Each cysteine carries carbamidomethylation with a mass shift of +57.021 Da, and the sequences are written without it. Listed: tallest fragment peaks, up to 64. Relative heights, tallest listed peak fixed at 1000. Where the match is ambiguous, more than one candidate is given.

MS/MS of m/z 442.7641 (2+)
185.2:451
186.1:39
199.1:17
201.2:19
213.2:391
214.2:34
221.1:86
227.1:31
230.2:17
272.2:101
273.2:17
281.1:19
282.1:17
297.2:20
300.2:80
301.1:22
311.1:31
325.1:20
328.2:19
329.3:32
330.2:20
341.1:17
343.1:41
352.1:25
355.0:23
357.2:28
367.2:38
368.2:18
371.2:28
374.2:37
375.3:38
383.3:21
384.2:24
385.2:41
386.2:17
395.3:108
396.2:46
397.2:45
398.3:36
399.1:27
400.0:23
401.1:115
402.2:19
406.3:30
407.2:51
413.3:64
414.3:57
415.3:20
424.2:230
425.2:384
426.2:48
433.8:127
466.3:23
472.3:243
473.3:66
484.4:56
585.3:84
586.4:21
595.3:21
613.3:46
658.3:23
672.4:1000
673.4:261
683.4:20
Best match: VISLAEPR (secure)
PTMs: none | Chemical formula: C39H69N11O12 | Precursor error: +1.1 ppm | Intensity explained: 64% | Source protein: Aspartate--tRNA ligase, cytoplasmic (DARS1, P14868) | Observed mass: 883.514 Da | Specificity: one end was not made by the enzyme
Fragment matches: 185.2 a2 | 213.2 b2 | 272.2 y2 or a3 | 300.2 b3 | 383.3 y3-H2O | 395.3 b4-H2O | 401.1 y3 | 402.2 y3 isotope | 413.3 b4 | 433.8 parent-H2O++ | 466.3 b5-H2O | 472.3 y4 | 473.3 y4 isotope | 484.4 b5 | 585.3 y5 | 586.4 y5 isotope | 595.3 b6-H2O | 613.3 b6 | 672.4 y6 | 673.4 y6 isotope

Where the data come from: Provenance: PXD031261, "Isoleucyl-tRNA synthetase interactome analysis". Species sampled: Homo sapiens. Conditions of this sample: strain: HEK293T; material: cells (anti-Flag affinity purification eluate); treatment: bait: Flag-tagged IARS1 construct; extract: anti-Flag immunoprecipitation, in-gel trypsin digest. Enzymatic digestion was performed using trypsin. The instrument used was Orbitrap Fusion Lumos. MS2 resolution: low (0.5 m/z tolerance).